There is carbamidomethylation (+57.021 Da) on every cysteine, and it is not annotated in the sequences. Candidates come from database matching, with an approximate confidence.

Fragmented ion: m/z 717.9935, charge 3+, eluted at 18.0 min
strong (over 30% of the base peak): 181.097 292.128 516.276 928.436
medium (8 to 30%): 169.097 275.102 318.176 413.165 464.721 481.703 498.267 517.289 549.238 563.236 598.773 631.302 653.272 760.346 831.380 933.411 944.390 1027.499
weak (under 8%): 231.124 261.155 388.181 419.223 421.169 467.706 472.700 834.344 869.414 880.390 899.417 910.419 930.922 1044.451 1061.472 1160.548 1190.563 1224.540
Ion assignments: 928.44 (y10), 516.28 (y6), 292.13 (b2), 464.72 (y10^2), 413.17 (PAED internal), 831.38 (y9), 631.30 (y7), 318.18 (y4), 275.10 (b2-NH3), 760.35 (y8), 563.24 (b8^2), 481.70 (b7^2), 944.39 (b7-H2O), 169.10 (PA internal), 1027.50 (y11), 498.27 (y6-H2O), 419.22 (y5), 261.16 (y3), 910.42 (y10-H2O), 1190.56 (y12), 1224.54 (b9), 472.70 (b7-H2O^2), 1061.47 (b8-CH4SO), 421.17 (b3), 930.92 (y17^2)
Putative peptide: YQEEM[+15.9949]KHYVPAEDPTGGGK
Confidence in the match: very high
Calculated mass: 2150.9579 Da
Backbone bonds with an ion: 12 of 18
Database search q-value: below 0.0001
Source protein: HMG box domain-containing protein (PTTT1_LOCUS4182, A0A8J9TDQ7)
Residues: 30-48

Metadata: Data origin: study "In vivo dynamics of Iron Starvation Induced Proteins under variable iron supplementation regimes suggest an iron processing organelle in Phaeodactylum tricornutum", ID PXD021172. The origin of the sample is Phaeodactylum tricornutum. Experimental condition: material: cells. Protease used: trypsin. Recorded on Q Exactive Plus.